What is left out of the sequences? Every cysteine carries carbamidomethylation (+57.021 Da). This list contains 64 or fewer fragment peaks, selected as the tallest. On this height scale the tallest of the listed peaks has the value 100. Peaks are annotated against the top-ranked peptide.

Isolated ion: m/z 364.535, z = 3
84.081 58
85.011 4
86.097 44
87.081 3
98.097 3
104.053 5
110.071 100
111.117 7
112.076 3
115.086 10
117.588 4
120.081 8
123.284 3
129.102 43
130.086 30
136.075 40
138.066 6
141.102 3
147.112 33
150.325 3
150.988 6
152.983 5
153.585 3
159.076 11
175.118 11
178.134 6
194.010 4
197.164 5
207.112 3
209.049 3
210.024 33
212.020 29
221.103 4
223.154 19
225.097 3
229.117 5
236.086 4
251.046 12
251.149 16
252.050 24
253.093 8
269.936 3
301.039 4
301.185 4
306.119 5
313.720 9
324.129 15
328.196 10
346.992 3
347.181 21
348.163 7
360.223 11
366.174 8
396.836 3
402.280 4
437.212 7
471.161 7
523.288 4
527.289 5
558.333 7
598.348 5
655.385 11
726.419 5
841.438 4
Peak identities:
84.081  immonium K-NH3
86.097  immonium L/I
110.071  immonium H
129.102  y(1)-H2O
130.086  y(1)-NH3
147.112  y(1)
223.154  a(2)
251.149  b(2)
301.185  y(3)
328.196  y(6)++
348.163  b(3)-H2O
366.174  b(3)
437.212  b(4)
558.333  y(5)
655.385  y(6)
726.419  y(7)
Peptide call: HIDAPTRPGK
Match confidence: 99%
Modified residues: none
Molecular formula: C47H78N16O14
Calculated monoisotopic mass: 1090.5883 Da
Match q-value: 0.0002
Protein: Putative Oligoendopeptidase F (NITMOv2_3603, A0A0K2GGB6)
Position in protein: 354-363
Species: Nitrospira moscoviensis
Order not fixed by the main ion series: H1-I2, T6-R7, P8-G9
Likely interfering peptide: ADHM(ox)PYGGVK (3+, m/z 364.17): b(3) 324.129, y(4) 360.223, b(4) 471.161, y(5) 523.288

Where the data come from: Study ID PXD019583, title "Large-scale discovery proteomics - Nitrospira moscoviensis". Derived from Nitrospira moscoviensis. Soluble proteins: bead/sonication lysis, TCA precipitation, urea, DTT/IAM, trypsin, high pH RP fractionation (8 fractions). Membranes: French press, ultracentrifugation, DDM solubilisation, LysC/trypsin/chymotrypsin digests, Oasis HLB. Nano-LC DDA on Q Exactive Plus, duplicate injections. Conditions of this sample: run type: fraction series; strain: M-1; genome: NZ_CP011801.1; material: cells; medium: NOB mineral salts medium with nitrite; setting: membrane bioreactor, steady state; extract: soluble protein fraction, high pH reversed-phase fractionated; fraction: high pH fraction 3. The digesting enzyme was trypsin.